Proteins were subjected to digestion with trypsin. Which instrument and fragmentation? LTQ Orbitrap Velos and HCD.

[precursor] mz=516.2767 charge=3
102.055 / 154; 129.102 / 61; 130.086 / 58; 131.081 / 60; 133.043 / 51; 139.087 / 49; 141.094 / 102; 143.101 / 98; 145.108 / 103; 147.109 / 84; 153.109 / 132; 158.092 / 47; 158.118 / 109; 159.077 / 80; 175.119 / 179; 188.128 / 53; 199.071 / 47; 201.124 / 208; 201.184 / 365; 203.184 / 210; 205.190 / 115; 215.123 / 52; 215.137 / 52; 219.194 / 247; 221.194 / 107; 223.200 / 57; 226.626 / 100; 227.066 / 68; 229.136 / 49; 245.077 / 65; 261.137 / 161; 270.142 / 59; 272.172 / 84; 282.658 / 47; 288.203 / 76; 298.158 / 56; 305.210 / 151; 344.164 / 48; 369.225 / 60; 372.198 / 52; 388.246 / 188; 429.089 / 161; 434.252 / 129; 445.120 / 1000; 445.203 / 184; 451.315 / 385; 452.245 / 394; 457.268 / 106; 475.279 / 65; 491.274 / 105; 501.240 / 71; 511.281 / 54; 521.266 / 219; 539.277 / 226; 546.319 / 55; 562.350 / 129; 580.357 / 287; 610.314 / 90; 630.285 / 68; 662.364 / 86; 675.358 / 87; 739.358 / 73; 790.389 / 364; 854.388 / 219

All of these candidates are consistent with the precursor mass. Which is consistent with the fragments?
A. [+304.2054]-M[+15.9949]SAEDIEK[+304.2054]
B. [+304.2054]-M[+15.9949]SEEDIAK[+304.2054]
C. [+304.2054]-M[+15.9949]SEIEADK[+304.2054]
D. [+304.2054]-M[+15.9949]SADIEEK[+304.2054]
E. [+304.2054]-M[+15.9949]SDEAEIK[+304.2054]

A: [+304.2054]-M[+15.9949]SAEDIEK[+304.2054]. b and y ions matched in the spectrum: 7 for A, 3 for B, 3 for C, 5 for D and 4 for E.

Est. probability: 99%
Assigned peaks:
mz,ion
451.315,y1+
580.357,y2+
452.245,b1+
539.277,b2+
610.314,b3+
739.358,b4+
854.388,b5+
562.350,y2-H2O+
475.279,b2-CH4SO+
521.266,b2-H2O+
546.319,b3-CH4SO+
675.358,b4-CH4SO+
790.389,b5-CH4SO+
511.281,a2+
102.055,immonium E
305.210,tag ion